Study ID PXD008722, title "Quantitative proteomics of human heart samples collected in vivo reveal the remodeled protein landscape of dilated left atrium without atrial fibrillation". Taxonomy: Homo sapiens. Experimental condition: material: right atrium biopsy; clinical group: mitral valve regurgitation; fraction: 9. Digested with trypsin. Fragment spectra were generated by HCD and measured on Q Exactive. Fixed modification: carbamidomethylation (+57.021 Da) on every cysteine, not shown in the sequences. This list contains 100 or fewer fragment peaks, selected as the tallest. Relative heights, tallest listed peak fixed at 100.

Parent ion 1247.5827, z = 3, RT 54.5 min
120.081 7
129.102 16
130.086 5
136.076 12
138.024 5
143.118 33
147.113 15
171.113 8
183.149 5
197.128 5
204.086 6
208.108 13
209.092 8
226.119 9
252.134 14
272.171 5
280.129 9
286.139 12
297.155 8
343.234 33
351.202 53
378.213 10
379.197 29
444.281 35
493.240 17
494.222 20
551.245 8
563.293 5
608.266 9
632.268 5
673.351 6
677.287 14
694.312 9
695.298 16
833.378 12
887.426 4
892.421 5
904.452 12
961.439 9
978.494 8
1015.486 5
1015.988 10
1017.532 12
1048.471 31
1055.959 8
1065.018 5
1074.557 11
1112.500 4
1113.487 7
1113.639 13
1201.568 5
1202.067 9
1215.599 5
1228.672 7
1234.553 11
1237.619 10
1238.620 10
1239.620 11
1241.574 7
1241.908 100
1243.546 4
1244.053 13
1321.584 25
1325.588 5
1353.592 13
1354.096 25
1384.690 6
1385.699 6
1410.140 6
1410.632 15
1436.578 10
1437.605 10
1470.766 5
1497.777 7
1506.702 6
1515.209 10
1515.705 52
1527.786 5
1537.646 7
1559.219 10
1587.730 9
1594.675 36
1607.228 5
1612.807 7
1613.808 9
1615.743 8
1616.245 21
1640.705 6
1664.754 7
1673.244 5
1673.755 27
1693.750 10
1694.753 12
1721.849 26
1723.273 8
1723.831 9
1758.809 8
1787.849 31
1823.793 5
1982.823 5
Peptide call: QPAVDGGSPILGYFIDKCEVGTDSWSQCNDTPVK
How sure: 0.99
Molecular formula: C162H246N42O56S2 | Theoretical neutral mass: 3739.7134 Da | Explained intensity: 70% | Cleavages seen: 23 of 33 | Protein: Myomesin-1 (MYOM1, P52179) | Location: 532-565 | Measured neutral mass: 3739.726 Da | Order taken from the database: Q1-P2, G6-S8, P9-I10, G12-Y13, F14-I15, C18-E19, T22-D23, N29-D30, P32-V33
Peak identities: [(147.113, "y1"), (343.234, "y3"), (444.281, "y4"), (673.351, "y6"), (833.378, "y7"), (961.439, "y8"), (1048.471, "y9"), (1234.553, "y10"), (1321.584, "y11"), (1537.646, "y13"), (1594.675, "y14"), (1693.750, "y15"), (1982.823, "y17"), (1055.959, "y18++"), (1113.487, "y19++"), (1243.546, "y21++"), (1353.592, "y23++"), (1410.140, "y24++"), (1515.209, "y26++"), (1615.743, "y29++"), (1673.244, "y30++"), (226.119, "b2"), (297.155, "b3"), (129.102, "y1-H2O"), (130.086, "y1-NH3"), (1506.702, "y26-NH3++"), (1607.228, "y29-NH3++"), (1664.754, "y30-NH3++"), (208.108, "b2-H2O"), (209.092, "b2-NH3"), (280.129, "b3-NH3"), (378.213, "b4-H2O"), (379.197, "b4-NH3"), (493.240, "b5-H2O"), (494.222, "b5-NH3"), (551.245, "b6-NH3"), (608.266, "b7-NH3"), (694.312, "b8-H2O"), (695.298, "b8-NH3"), (904.452, "b10-H2O"), (1017.532, "b11-H2O"), (1074.557, "b12-H2O"), (1237.619, "b13-H2O"), (1384.690, "b14-H2O"), (1497.777, "b15-H2O"), (1612.807, "b16-H2O"), (1015.486, "b19-H2O++"), (1015.988, "b19-NH3++"), (1065.018, "b20-H2O++"), (1201.568, "b23-H2O++"), (1202.067, "b23-NH3++"), (1640.705, "b30-NH3++"), (1241.574, "prec-H2O+++"), (1241.908, "prec-NH3+++"), (143.118, "int(AV-CO)"), (171.113, "int(AV)"), (197.128, "int(PV)"), (286.139, "int(AVD)"), (120.081, "imm. F"), (136.076, "imm. Y"), (1238.620, "b13-H2O isotope"), (1239.620, "b13-H2O 2nd isotope"), (1354.096, "y23++ isotope"), (1385.699, "b14-H2O isotope"), (1410.632, "y24++ isotope"), (1613.808, "b16-H2O isotope"), (1616.245, "y29++ isotope"), (1694.753, "y15 isotope")]